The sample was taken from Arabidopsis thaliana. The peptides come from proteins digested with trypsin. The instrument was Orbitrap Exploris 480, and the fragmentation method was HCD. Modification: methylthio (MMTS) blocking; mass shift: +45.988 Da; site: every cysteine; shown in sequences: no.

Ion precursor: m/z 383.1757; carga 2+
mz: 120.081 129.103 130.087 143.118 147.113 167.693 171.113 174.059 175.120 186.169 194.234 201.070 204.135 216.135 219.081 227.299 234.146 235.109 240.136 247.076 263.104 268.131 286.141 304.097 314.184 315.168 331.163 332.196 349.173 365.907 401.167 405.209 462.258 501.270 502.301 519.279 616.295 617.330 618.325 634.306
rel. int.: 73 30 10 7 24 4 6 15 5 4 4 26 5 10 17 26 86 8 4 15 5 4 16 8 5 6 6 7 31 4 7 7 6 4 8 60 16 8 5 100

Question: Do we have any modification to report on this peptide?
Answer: None to report.

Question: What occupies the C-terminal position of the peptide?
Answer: The residue is lysine (K).

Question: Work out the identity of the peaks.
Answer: 634.306 = y6 | 234.146 = y2 | 519.279 = y5 | 349.173 = y3 | 129.103 = y1-H2O | 147.113 = y1 | 219.081 = a2 | 286.141 = int(DGI) | 616.295 = y6-H2O | 247.076 = b2 | 130.087 = y1-NH3 | 216.135 = y2-H2O | 304.097 = b3 | 401.167 = int(DGID) | 143.118 = int(GI-CO) | 462.258 = y4 | 331.163 = y3-H2O | 171.113 = int(GI) | 501.270 = y5-H2O

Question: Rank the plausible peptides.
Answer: MDGIDSK, 99%

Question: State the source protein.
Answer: Glutamate--tRNA ligase, cytoplasmic (At5g26710, O82462), residues 320 to 326; number of other genes with the same peptide: 3.